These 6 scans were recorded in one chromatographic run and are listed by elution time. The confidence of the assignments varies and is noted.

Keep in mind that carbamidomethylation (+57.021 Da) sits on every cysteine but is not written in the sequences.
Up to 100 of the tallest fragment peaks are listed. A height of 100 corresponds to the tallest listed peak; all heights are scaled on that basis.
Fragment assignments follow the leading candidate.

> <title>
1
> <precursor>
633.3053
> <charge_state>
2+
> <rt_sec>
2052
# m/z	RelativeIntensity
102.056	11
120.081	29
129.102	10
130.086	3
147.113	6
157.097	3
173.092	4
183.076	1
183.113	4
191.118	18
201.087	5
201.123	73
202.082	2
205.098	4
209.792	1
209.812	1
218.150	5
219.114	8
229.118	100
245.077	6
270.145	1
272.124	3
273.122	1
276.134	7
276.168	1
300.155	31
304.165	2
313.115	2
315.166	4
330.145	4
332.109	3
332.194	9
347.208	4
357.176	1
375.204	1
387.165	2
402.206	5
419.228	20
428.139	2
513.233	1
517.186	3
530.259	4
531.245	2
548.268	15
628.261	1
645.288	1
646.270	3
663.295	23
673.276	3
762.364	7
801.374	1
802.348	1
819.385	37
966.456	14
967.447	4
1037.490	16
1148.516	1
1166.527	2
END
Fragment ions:
147.113  y1 +K
332.194  y3 +AN
419.228  y4 +S
548.268  y5 +E
663.295  y6 +D
129.102  y1-H2O
130.086  y1-NH3
315.166  y3-NH3
402.206  y4-NH3
530.259  y5-H2O
531.245  y5-NH3
645.288  y6-H2O
646.270  y6-NH3
273.122  internal SAN
332.109  internal DES
102.056  imm. E
120.081  imm. F
Putative peptide: RLDFADESANK 0.80; else anything else 0.20
Measured neutral mass: 1264.596 Da

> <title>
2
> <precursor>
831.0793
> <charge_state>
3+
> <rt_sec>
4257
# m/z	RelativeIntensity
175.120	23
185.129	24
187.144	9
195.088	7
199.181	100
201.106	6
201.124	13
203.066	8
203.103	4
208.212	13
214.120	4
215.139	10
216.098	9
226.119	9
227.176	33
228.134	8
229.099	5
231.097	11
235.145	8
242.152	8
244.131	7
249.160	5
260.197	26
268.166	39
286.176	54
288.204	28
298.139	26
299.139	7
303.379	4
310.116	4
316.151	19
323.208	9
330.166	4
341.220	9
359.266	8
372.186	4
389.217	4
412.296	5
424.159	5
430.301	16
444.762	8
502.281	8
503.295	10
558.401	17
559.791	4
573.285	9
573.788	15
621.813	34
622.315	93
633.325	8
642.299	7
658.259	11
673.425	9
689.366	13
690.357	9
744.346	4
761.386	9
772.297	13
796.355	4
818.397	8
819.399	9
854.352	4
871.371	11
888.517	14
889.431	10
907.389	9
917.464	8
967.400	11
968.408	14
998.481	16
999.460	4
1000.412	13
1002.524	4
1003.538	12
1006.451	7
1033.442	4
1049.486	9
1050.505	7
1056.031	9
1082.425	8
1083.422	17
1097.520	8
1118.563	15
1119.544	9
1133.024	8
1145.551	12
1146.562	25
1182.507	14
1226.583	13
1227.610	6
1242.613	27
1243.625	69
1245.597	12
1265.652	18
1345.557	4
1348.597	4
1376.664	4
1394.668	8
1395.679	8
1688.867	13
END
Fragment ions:
260.197  y2 +LK
359.266  y3 +V
430.301  y4 +A
558.401  y5 +K
673.425  y6 +D
888.517  y8 +SQ
444.762  y8++
1003.538  y9 +D
502.281  y9++
1118.563  y10 +D
559.791  y10++
1265.652  y11 +F
633.325  y11++
1394.668  y12 +E
1133.024  y20++
227.176  b2 +II
341.220  b3 +N
998.481  b9
1097.520  b10 +V
1226.583  b11 +E
967.400  b17++
412.296  y4-H2O
1376.664  y12-H2O
323.208  b3-H2O
199.181  a2
310.116  internal N[Deamidated]GH
372.186  internal QDK
424.159  internal NN[Deamidated]GH
1395.679  y12 13C
Putative peptide: IINN[Deamidated]GHSFNVEFDDSQDKAVLK 0.70; else IINNGHSFN[Deamidated]VEFDDSQDKAVLK 0.25
Same sequence; the site is what is uncertain.
Measured neutral mass: 2490.216 Da

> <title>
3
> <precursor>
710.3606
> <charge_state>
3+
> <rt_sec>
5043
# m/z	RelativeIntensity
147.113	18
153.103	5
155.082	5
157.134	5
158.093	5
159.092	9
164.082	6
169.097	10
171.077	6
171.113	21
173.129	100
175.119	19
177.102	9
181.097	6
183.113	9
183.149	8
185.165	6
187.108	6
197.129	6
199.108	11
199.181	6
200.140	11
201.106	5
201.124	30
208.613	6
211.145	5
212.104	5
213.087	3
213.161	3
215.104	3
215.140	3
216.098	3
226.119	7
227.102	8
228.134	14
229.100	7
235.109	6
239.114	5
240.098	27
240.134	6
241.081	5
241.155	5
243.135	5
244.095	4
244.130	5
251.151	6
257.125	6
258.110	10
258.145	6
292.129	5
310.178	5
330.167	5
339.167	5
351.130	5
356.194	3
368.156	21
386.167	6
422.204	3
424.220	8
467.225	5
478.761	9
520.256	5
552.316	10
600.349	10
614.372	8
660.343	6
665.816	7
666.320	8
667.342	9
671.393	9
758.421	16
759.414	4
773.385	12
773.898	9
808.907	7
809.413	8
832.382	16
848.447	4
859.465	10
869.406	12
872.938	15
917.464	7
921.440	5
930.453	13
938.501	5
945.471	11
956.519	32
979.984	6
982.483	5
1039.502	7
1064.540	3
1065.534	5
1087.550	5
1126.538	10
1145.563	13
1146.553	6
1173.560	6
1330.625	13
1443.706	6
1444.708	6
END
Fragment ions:
147.113  y1 +K
310.178  y2 +Y
424.220  y3 +N
552.316  y4 +K
667.342  y5 +D
869.406  y7 +SD
982.483  y8 +L
1039.502  y9 +G
520.256  y9++
1126.538  y10 +S
1330.625  y12 +GF
665.816  y12++
1443.706  y13 +I
201.124  b2 +SI
330.167  b3 +E
183.113  b2-H2O
1444.708  b14-NH3
173.129  a2
240.134  internal SGL-H2O
258.145  internal SGL
292.129  internal GFS
356.194  internal QQV
368.156  internal EQQ-H2O
386.167  internal EQQ
666.320  y12++ 13C
Putative peptide: SIEQQVIGFSGLSDDKNYK at M+1 0.95
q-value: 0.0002 | Measured neutral mass: 2128.060 Da (M+1 peak)

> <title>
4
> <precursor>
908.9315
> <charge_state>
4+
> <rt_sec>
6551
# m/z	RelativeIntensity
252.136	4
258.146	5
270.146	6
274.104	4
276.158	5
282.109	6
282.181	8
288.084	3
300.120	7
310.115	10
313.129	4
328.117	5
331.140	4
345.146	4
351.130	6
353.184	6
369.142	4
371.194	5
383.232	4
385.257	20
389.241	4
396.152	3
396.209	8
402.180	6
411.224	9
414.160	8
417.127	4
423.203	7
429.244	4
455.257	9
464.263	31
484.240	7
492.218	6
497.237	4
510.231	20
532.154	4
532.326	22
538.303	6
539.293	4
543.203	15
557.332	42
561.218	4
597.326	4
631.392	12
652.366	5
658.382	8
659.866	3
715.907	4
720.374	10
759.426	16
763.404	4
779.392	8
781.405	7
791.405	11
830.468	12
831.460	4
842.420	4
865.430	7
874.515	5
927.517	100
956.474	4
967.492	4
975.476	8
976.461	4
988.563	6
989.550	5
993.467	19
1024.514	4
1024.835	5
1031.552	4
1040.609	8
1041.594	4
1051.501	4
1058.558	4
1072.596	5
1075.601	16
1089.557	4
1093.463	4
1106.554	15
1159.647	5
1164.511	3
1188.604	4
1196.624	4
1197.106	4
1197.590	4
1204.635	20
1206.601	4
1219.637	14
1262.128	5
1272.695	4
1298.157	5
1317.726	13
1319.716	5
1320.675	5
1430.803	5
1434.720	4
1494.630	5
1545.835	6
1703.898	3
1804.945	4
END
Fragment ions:
385.257  y3 +PLR
532.326  y4 +F
631.392  y5 +V
874.515  y7 +DK
988.563  y8 +N
1075.601  y9 +S
538.303  y9++
1204.635  y10 +E
1317.726  y11 +L
1430.803  y12 +I
715.907  y12++
1545.835  y13 +D
1703.898  y15 +SA
1804.945  y16 +T
967.492  y17++ +E
1031.552  y18++ +K
1196.624  y21++ +NTD
1262.128  y22++ +M
865.430  y23+++ +A
956.474  y25+++ +SW
975.476  y26+++ +G
1024.514  y27+++ +F
561.218  b5
429.244  y7-NH3++
1058.558  y9-NH3
300.120  b3-H2O
414.160  b4-H2O
543.203  b5-H2O
274.104  internal SAD
313.129  internal GSW-H2O
331.140  internal GSW
402.180  internal GSWA
Putative peptide: ESTNEFGSWAMNTDKETSADILESNDKVFPLR at M+1 0.85; else ESTNEFGSWAMN[Deamidated]TDKETSADILESNDKVFPLR 0.15
The 1 Da shift has two readings: isotope or deamidation.
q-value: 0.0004 | Measured neutral mass: 3631.697 Da (M+1 peak)
Probable second peptide in the scan: GHDLSPLASDILTNTSGSMDEGDDYLPATTPALEK, charge 4, m/z 908.68; its peaks: y2 276.158, b3 310.115, y3 389.241, b4 423.203, b5 510.231, y5 557.332, y6 658.382, b7 720.374, y7 759.426, b8 791.405, y8 830.468, y9 927.517, b10 993.467, y10 1040.609, b11 1106.554, b12 1219.637, b14 1434.720

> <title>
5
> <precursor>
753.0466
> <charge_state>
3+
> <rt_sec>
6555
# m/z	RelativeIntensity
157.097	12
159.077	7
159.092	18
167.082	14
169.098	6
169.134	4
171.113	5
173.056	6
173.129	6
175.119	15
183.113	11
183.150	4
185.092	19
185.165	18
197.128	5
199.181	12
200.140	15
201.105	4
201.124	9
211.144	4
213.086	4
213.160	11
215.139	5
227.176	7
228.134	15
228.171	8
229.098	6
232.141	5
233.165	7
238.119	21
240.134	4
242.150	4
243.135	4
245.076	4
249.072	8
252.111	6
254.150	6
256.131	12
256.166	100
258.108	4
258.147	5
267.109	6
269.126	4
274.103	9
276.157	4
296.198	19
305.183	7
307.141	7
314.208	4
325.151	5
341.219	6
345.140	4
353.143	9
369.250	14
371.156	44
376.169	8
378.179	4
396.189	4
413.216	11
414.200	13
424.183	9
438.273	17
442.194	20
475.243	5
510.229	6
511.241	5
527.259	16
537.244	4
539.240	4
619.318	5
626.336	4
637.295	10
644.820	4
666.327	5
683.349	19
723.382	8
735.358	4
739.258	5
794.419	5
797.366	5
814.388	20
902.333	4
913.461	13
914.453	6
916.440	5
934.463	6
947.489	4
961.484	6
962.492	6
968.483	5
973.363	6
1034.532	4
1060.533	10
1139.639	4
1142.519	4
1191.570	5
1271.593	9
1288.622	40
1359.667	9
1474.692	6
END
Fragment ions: no ion series assigned
Putative peptide: not identified
Measured neutral mass: 2256.118 Da

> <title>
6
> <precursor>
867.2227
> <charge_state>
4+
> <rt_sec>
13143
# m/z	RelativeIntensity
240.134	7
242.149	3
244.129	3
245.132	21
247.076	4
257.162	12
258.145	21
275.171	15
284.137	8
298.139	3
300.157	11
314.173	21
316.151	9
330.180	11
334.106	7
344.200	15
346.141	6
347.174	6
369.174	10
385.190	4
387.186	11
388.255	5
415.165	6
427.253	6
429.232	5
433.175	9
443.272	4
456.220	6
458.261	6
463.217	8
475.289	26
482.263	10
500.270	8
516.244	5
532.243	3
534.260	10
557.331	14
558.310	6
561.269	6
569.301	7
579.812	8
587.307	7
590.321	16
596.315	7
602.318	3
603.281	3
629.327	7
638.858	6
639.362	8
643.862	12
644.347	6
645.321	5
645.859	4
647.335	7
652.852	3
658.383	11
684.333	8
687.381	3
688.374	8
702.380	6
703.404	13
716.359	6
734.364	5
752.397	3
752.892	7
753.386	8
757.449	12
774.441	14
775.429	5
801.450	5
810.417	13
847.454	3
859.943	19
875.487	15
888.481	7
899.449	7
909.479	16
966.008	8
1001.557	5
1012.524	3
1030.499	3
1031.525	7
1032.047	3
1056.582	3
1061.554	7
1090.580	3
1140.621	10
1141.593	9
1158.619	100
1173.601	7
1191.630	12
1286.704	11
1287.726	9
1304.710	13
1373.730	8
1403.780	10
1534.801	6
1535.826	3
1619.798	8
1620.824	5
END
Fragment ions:
275.171  y2 +QK
388.255  y3 +L
475.289  y4 +S
590.321  y5 +D
703.404  y6 +L
774.441  y7 +A
875.487  y8 +T
1061.554  y9 +W
1158.619  y10 +P
579.812  y10++
1286.704  y11 +K
643.862  y11++
1373.730  y12 +S
687.381  y12++
752.892  y13++ +M
1619.798  y14 +D
810.417  y14++
859.943  y15++ +V
909.479  y16++ +V
966.008  y17++ +L
644.347  y17+++
1031.525  y18++ +M
1001.557  y27+++
463.217  b4
534.260  b5 +A
647.335  b6 +I
734.364  b7 +S
847.454  b8 +L
1090.580  b10 +KD
1191.630  b11 +T
596.315  b11++
1304.710  b12 +L
652.852  b12++
1403.780  b13 +V
702.380  b13++
1534.801  b14 +M
257.162  y2-H2O
258.145  y2-NH3
458.261  y4-NH3
429.232  y8-H2O++
1140.621  y10-H2O
1141.593  y10-NH3
330.180  b3-H2O
516.244  b5-H2O
629.327  b6-H2O
716.359  b7-H2O
1173.601  b11-H2O
587.307  b11-H2O++
242.149  internal LQ
244.129  internal KD
245.132  internal ML
247.076  internal DM
284.137  internal PW
298.139  internal SLD-H2O
300.157  internal LDA
314.173  internal VVD
316.151  internal SLD
334.106  internal DMS
344.200  internal LVM
346.141  internal VDM
347.174  internal MSK
385.190  internal PWT
387.186  internal SLDA
427.253  internal LVVD
433.175  internal VDMS
443.272  internal VMLV
684.333  internal PWTALD
Putative peptide: FSLDAISLKDTLVMLVVDMSKPWTALDSLQK at M+1 0.99
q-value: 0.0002 | Measured neutral mass: 3464.862 Da (M+1 peak)

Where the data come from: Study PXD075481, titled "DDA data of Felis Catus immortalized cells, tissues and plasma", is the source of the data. The sample material stems from Felis catus. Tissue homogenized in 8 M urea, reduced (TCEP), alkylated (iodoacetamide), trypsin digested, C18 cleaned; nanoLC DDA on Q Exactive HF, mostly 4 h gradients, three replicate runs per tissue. The proteins had been digested by trypsin. Precursors were fragmented using HCD; instrument: Q Exactive HF.